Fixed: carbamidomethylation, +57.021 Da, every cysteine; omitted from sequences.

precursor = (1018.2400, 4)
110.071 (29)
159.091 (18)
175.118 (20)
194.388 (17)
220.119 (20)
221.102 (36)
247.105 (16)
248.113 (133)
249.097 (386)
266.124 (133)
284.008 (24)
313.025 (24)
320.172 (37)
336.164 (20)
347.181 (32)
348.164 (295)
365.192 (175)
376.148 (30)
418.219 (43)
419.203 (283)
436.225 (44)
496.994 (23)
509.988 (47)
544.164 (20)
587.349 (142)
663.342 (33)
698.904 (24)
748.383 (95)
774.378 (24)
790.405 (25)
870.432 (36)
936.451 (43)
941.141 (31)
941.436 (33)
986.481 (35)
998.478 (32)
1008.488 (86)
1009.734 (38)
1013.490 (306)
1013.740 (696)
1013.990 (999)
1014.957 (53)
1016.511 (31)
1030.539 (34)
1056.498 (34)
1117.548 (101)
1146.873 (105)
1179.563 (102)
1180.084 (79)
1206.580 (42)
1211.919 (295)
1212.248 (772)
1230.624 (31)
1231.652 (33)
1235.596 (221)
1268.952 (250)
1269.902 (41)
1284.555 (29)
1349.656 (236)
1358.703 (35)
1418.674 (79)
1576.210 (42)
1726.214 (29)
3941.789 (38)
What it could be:
1. QHVAPVTSVEWHPQ[Deamidated]DSGVFAASGADHQITQWDLAVER - about even
2. QHVAPVTSVEWHPQDSGVFAASGADHQITQWDLAVER isolated at M+1 - less likely
A deamidated peptide is hard to tell from a heavier isotope of the unmodified one.
From protein: Glutamate-rich WD repeat-containing protein 1 (GRWD1, Q9BQ67)
Position in protein: 351-387
Ions assigned, assuming the first: 110.07 imm(H) | 159.09 imm(W) | 175.12 y1 | 248.11 b2-H2O | 249.10 b2-NH3 | 266.12 b2 | 347.18 b3-H2O | 348.16 b3-NH3 | 365.19 b3 | 418.22 b4-H2O | 419.20 b4-NH3 | 436.23 b4 | 587.35 y5 | 748.38 y12++ | 870.43 y7-H2O | 1013.74 parent-H2O++++ | 1013.99 parent-NH3++++ | 1016.51 y8 | 1030.54 b10-H2O | 1117.55 y9 | 1146.87 y31+++ | 1179.56 y22++ | 1212.25 y33+++ | 1230.62 y10 | 1268.95 y35+++ | 1358.70 y11 | 1418.67 y26++ | 1576.21 y28++

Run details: Species: Homo sapiens. Protein cleavage by trypsin. Ion dissociation was performed by HCD.